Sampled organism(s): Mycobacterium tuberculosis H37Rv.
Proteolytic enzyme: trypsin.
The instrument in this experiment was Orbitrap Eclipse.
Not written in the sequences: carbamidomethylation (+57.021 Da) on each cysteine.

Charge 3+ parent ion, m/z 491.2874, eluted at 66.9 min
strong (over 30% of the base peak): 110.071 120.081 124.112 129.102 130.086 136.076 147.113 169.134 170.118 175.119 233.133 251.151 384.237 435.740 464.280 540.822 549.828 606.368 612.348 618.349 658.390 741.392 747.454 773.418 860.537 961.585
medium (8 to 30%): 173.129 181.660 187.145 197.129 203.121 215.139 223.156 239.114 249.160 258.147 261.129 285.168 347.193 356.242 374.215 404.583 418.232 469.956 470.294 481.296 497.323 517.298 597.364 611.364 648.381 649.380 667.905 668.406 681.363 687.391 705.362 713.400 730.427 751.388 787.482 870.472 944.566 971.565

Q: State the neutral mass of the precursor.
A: 1470.840 Da, found by subtracting 1.00728 from the m/z and multiplying the difference by 3.

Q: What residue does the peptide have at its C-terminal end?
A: Lysine (K)

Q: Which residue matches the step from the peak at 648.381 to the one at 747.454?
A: The peaks are 99.073 apart, matching valine (V) with residue mass 99.068.

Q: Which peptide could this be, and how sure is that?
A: M[+15.9949]LLHTIVRPTFK, probability 99%

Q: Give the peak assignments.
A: 147.113 y1, 648.381 y5, 747.454 y6, 860.537 y7, 961.585 y8, 481.296 y8^2+, 549.828 y9^2+, 606.368 y10^2+, 404.583 y10^3+, 261.129 b2, 374.215 b3, 129.102 y1-H2O, 130.086 y1-NH3, 730.427 y6-NH3, 944.566 y8-NH3, 540.822 y9-H2O^2+, 597.364 y10-H2O^2+, 197.129 b2-CH4SO, 233.133 a2, 469.956 precursor-CH4SO^3+, 110.071 H immonium, 120.081 F immonium, 470.294 precursor-CH4SO^3+ isotope